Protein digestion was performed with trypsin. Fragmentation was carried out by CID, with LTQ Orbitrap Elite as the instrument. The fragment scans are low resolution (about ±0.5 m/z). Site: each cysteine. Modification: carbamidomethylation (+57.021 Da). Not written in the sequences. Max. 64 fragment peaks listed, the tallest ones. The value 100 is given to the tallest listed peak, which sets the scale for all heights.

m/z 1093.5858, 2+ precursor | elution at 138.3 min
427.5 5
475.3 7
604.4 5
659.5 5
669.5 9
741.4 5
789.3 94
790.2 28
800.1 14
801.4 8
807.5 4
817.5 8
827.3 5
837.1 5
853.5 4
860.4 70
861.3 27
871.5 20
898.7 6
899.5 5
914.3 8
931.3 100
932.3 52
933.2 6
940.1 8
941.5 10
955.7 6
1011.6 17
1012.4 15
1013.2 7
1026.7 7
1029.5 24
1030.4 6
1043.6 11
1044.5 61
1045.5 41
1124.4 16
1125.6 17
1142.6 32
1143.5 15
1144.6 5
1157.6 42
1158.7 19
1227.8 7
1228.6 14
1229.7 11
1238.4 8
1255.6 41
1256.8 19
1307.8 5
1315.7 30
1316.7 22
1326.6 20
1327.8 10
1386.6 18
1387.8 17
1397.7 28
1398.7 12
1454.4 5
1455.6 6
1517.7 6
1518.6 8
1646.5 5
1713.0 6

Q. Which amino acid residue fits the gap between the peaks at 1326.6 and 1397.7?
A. Taking the difference yields 71.1, in agreement with alanine (A), residue mass 71.0.

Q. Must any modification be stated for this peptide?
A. The answer is no.

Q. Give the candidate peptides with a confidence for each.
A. VILSQQMASAIIAAGQEEAQK (near certain, 99%)

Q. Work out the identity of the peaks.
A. 475.3 y4, 789.3 y7, 790.2 y7 isotope, 853.5 b8-H2O, 860.4 y8, 861.3 y8 isotope, 871.5 b8, 914.3 y9-NH3, 931.3 y9, 932.3 y9 isotope, 941.5 b9-NH3, 1029.5 b10, 1030.4 b10 isotope, 1044.5 y10, 1045.5 y10 isotope, 1125.6 b11-NH3, 1142.6 b11, 1143.5 b11 isotope, 1157.6 y11, 1158.7 y11 isotope, 1228.6 y12, 1229.7 y12 isotope, 1255.6 b12, 1256.8 b12 isotope, 1315.7 y13, 1316.7 y13 isotope, 1326.6 b13, 1327.8 b13 isotope, 1386.6 y14, 1387.8 y14 isotope, 1397.7 b14, 1398.7 b14 isotope, 1517.7 y15

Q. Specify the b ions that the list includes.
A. b8, b10, b11, b12, b13 and b14.

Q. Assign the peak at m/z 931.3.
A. It is y9 at m/z 931.3: the last 9 residues (AAGQEEAQK), charge 1+.